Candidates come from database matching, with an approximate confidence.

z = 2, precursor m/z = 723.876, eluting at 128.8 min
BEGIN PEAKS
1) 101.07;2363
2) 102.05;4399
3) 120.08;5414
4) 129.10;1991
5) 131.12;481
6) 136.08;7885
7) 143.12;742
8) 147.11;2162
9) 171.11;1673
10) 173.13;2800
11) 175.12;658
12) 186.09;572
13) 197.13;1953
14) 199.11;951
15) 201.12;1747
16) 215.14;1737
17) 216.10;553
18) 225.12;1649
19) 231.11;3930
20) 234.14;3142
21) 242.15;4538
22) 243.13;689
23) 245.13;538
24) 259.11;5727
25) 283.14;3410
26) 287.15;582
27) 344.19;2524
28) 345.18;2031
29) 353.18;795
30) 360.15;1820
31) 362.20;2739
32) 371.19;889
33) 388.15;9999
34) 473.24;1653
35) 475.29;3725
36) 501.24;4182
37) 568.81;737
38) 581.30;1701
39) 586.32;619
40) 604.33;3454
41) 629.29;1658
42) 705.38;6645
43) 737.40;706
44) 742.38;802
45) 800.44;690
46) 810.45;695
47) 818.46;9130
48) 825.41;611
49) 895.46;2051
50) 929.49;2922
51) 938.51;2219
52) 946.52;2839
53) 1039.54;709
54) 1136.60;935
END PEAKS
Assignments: 147.11 [y1 +K]; 234.14 [y2 +S]; 362.20 [y3 +Q]; 475.29 [y4 +L]; 604.33 [y5 +E]; 705.38 [y6 +T]; 818.46 [y7 +L]; 946.52 [y8 +Q]; 259.11 [b2 +[Gln->pyro-Glu]-QF]; 388.15 [b3 +E]; 501.24 [b4 +L]; 629.29 [b5 +Q]; 742.38 [b6 +L]; 129.10 [y1-H2O]; 345.18 [y3-NH3]; 586.32 [y5-H2O]; 929.49 [y8-NH3]; 825.41 [b7-H2O]; 231.11 [a2]; 360.15 [a3]; 473.24 [a4]; 197.13 [int(LT-H2O)]; 215.14 [int(LT)]; 216.10 [int(QS)]; 225.12 [int(EL-H2O)]; 242.15 [int(LQ)]; 243.13 [int(EL)]; 353.18 [int(ELQ-H2O)]; 371.19 [int(ELQ)]; 101.07 [Q immonium]; 102.05 [E immonium]; 120.08 [F immonium]
Match: [Gln->pyro-Glu]-QFELQLTELQSK, almost certain
Modified residues: cyclisation to pyroglutamate on the N-terminus; Monoisotopic mass: 1445.7402 Da; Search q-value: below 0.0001; Source protein: Myosin-4 (unc-54, P02566); Precursor neutral mass: 1445.737 Da; Order taken from the database: Q1-F2

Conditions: Species sampled: Caenorhabditis elegans. Sample details: material: whole animals, neuronal proteins labelled by TurboID; genotype: pan-neuronal pkc-1(A160E) gain of function; pan-neuronal TurboID; time: young adult; extract: streptavidin-enriched proteins, total peptides. Proteins were subjected to digestion with trypsin. The measurements used Q Exactive HF as the mass spectrometer and HCD for fragmentation.